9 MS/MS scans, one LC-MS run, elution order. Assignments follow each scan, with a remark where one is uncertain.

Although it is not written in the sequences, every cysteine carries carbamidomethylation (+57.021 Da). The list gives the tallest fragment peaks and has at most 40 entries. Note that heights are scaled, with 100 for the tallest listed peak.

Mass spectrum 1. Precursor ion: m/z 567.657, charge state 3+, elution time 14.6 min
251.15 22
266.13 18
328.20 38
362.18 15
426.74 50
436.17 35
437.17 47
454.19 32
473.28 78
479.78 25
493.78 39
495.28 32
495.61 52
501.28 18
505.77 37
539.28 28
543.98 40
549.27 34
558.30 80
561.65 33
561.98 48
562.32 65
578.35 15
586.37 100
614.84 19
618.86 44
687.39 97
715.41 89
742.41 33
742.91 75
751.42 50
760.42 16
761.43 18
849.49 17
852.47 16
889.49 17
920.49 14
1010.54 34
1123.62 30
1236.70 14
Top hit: AKQHLIGTHEIGLQR
Match confidence: 0.99
Assigned peaks:
int HL: 251.15
int QH: 266.13
b3: 328.20
y7^2+: 426.74
y4: 473.28
b9^2+: 493.78
y13^3+: 501.28
y9^2+: 505.77
y14^3+: 543.98
b10^2+: 558.30
parent-18^3+: 561.65
parent-17^3+: 561.98
y10^2+: 562.32
b5: 578.35
y5: 586.37
b11^2+: 614.84
y11^2+: 618.86
y12^2+: 687.39
y6: 715.41
y13-18^2+: 742.41
y13-17^2+: 742.91
y13^2+: 751.42
b8: 849.49
y7: 852.47
y9: 1010.54
y10: 1123.62
y11: 1236.70

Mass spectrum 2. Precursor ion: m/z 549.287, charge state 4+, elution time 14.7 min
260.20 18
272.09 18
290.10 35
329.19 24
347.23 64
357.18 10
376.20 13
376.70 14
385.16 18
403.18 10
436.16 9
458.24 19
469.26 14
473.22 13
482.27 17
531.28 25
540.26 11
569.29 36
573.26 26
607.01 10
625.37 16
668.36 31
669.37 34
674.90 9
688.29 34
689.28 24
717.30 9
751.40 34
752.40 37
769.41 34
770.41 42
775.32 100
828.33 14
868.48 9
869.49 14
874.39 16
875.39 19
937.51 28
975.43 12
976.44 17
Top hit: EDMERGQVLAKPGSITPHTK
Match confidence: 0.90
Assigned peaks:
y9^2+: 469.26
y4: 482.27
y17^3+: 607.01
y12^2+: 625.37
y13^2+: 674.90
b7-18: 828.33
y9: 937.51
Likely co-fragmented peptide: KPEDVVTVSDDEGPR [z=3] - y3 329.19, y4 458.24, b5 569.29, y5 573.26, b6 668.36, y6 688.29, b7 769.41, y7 775.32, b8 868.48, y8 874.39, y9 975.43

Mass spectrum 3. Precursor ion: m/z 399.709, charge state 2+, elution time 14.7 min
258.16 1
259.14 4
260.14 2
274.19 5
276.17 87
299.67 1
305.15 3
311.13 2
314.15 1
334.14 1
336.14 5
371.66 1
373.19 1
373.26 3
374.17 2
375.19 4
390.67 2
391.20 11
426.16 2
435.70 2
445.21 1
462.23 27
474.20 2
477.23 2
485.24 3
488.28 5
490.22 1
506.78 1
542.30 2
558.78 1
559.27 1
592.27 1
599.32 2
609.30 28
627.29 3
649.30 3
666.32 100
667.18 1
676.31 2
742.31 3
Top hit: [-17.0265]-QAQDVVR
Match confidence: 0.90
Assigned peaks:
y2: 274.19
y5-18^2+: 299.67
b3: 311.13
y3: 373.26
parent-17^2+: 391.20
b4: 426.16
y4: 488.28
y5-17: 599.32
Likely co-fragmented peptide: MGFADTR [z=2] - y2 276.17, b3 336.14, y4 462.23, y5 609.30, y6 666.32

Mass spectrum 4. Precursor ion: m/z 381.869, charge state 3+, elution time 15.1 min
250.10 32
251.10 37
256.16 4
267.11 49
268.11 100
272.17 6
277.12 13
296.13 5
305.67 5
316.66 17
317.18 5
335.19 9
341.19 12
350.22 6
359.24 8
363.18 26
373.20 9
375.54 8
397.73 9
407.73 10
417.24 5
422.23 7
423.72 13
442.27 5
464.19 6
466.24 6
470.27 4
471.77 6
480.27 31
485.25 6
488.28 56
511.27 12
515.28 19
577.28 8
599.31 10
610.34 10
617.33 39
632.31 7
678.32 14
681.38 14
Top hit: DYALAVQHAR
Match confidence: 0.99
Assigned peaks:
a2: 251.10
y5^2+: 305.67
y6^2+: 341.19
y7^2+: 397.73
b9^2+: 485.25
y4: 511.27
y5: 610.34
y6: 681.38

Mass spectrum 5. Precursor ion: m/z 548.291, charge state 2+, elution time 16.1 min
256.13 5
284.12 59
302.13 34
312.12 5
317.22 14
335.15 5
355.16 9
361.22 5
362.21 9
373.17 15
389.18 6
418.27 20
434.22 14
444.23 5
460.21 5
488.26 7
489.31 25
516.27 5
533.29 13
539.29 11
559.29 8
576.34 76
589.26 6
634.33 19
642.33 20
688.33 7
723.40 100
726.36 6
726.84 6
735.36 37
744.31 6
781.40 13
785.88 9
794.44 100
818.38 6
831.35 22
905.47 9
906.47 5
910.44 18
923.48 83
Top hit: ATEAFSATVAK
Match confidence: 0.90
Assigned peaks:
b3-18: 284.12
b3: 302.13
y3: 317.22
b4-18: 355.16
y7^2+: 362.21
b4: 373.17
y4: 418.27
y5: 489.31
parent-18^2+: 539.29
y6: 576.34
b6-18: 589.26
y7: 723.40
y8: 794.44
y9-18: 905.47
y9-17: 906.47
y9: 923.48
Likely co-fragmented peptide: ATGESGTKEFTVVCR [z=3] - y2 335.15, y3 434.22, y4 533.29, y5 634.33, y6 781.40, y7 910.44

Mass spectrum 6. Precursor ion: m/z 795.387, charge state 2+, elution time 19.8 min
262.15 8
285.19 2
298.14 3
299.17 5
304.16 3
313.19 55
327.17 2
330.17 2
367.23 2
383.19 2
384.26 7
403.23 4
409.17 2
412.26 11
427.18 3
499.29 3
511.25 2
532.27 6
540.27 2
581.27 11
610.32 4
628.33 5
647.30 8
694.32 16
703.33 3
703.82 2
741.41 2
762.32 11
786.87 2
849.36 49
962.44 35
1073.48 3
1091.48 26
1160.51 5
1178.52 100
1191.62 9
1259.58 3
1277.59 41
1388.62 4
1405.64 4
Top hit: LAQVSELSDDEVER
Match confidence: 0.99
Assigned peaks:
a3: 285.19
int AQV: 299.17
y2: 304.16
b3: 313.19
int SEL: 330.17
a4: 384.26
y3: 403.23
b4: 412.26
b5: 499.29
y4: 532.27
b6-18: 610.32
b6: 628.33
y5: 647.30
y12-18^2+: 694.32
y12^2+: 703.33
b7: 741.41
y6: 762.32
parent-17^2+: 786.87
y7: 849.36
y8: 962.44
y9-18: 1073.48
y9: 1091.48
y10-18: 1160.51
y10: 1178.52
y11-18: 1259.58
y11: 1277.59
y12-17: 1388.62
y12: 1405.64

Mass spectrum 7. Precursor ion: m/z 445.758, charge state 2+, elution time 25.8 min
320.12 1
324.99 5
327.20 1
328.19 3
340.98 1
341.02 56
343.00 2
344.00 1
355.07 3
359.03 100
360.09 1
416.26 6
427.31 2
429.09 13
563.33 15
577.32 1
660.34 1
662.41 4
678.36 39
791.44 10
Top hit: VLDFGIAR
Match confidence: 0.99
Assigned peaks:
int DFG: 320.12
b3: 328.19
y4: 416.26
y5: 563.33
y6-18: 660.34
y6: 678.36
y7: 791.44

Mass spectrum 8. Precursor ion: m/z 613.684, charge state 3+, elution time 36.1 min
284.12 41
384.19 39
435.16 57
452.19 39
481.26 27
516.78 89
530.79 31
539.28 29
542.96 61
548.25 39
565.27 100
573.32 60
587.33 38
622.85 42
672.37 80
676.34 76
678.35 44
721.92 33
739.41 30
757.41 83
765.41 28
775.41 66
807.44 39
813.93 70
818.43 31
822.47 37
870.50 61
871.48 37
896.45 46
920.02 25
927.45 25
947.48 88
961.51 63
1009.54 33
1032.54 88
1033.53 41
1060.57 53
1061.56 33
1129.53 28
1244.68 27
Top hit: RLLTGESLFTTVFLNK
Match confidence: 0.60
Also possible: something else 0.40
Assigned peaks:
b7-18: 739.41
b7: 757.41
y7: 822.47
b8: 870.50
parent^2+: 920.02
Likely co-fragmented peptide: QHDALLGAEDPKLSEMALLASVVHTYQK [z=5] - b4 452.19, y4 539.28, b5 565.27, y5 676.34, y6 775.41, y8 961.51, y9 1032.54

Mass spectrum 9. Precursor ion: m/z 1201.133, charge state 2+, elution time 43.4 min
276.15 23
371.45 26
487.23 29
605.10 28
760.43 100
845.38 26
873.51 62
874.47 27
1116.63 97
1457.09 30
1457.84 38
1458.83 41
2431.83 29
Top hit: DVSTQQWVDLLGSVLPTQSVTK
Match confidence: 0.60
Also possible: something else 0.40
Assigned peaks:
y7: 760.43
b7: 845.38
y8: 873.51
y11: 1116.63
y14: 1457.84
y14 13C: 1458.83

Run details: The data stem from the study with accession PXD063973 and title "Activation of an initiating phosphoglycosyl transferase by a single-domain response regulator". The sample was prepared from Myxococcus xanthus DK 1622. Protein digestion was performed with trypsin. The instrument was Orbitrap Exploris 480, and the fragmentation method was HCD.